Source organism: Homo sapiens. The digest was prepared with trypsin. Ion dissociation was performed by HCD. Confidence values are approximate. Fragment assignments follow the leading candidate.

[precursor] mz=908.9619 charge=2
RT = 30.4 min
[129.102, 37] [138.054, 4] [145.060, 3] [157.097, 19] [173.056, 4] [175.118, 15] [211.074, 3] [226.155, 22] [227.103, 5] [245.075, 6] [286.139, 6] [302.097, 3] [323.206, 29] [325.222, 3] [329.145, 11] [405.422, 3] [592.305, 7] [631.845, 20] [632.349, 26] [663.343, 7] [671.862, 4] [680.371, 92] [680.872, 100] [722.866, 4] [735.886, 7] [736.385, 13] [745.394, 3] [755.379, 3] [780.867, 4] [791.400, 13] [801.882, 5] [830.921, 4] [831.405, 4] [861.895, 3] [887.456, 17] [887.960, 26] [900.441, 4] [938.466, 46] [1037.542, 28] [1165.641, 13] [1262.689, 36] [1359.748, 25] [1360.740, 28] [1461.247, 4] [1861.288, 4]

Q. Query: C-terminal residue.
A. Arginine [R].

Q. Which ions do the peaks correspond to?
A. y1 (175.12), y5 (592.31), y6 (663.34), y7 (791.40), y8 (938.47), y9 (1037.54), y10 (1165.64), y11 (1262.69), y11(2+) (631.85), y12 (1359.75), y12(2+) (680.37), y15(2+) (830.92), b1 (157.10), b3 (329.15), y12-NH3(2+) (671.86), y13-H2O(2+) (735.89), y13-NH3(2+) (736.39), a1 (129.10), p-NH3(2+) (900.44), internal-GD-CO (145.06), internal-GD (173.06), internal-PK (226.16), internal-EP (227.10), internal-DE (245.08), internal-GDE (302.10), internal-PPK (323.21), internal-PKV (325.22), y11(2+)+i (632.35), y12(2+)+i (680.87), y12+i (1360.74)

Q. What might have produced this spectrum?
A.
  (+43.01)-IGDEPPKVFQASTQTR (99%)

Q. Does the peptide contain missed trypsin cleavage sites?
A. Missed cleavages: 1; C-terminal to K7.